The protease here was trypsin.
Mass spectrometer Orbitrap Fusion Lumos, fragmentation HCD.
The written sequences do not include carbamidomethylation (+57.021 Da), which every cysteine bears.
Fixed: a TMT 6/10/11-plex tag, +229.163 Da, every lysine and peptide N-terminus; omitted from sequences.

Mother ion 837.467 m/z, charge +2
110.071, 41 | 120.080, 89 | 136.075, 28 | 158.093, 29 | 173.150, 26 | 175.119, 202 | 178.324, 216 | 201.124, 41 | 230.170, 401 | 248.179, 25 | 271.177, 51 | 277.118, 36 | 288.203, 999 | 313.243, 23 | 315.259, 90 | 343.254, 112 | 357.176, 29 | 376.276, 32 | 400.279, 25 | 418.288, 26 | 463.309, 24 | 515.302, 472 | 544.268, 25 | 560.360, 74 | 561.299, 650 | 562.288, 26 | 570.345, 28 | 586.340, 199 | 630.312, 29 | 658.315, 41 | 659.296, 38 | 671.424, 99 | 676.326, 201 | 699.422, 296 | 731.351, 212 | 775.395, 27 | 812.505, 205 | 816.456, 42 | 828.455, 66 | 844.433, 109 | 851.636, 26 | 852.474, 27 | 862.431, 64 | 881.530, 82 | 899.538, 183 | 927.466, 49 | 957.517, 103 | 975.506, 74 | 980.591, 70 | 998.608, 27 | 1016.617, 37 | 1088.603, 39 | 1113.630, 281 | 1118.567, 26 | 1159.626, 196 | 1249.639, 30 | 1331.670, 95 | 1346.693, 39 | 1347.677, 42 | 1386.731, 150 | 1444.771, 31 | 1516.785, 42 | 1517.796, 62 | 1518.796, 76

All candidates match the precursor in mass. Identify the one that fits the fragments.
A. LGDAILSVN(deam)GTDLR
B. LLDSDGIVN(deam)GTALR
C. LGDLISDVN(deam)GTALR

A. Series b and y, matched ions: 20 for A, 5 for B and 8 for C.

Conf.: near certain, 99%
Peaks accounted for: {"y2+": 288.203, "y5+": 561.299, "b3+": 515.302, "intact tag": 230.170, "b5+": 699.422, "b9+": 1113.630, "b6+": 812.505, "y1+": 175.119, "y6+": 676.326, "b4+": 586.340, "y11+": 1159.626, "b7+": 899.538, "b12+": 1386.731, "b1+": 343.254, "a5+": 671.424, "y13+": 1331.670, "a1+": 315.259, "b7-H2O+": 881.530, "y9+": 975.506, "b8-H2O+": 980.591, "p-H2O++": 828.455, "y8+": 862.431, "y2-NH3+": 271.177, "int(LS)": 201.124, "y6-H2O+": 658.315, "y10+": 1088.603, "y6-NH3+": 659.296, "y1-NH3+": 158.093, "int(GDAI)": 357.176, "b8+": 998.608, "y7+": 775.395, "b2+": 400.279, "y5-NH3+": 544.268}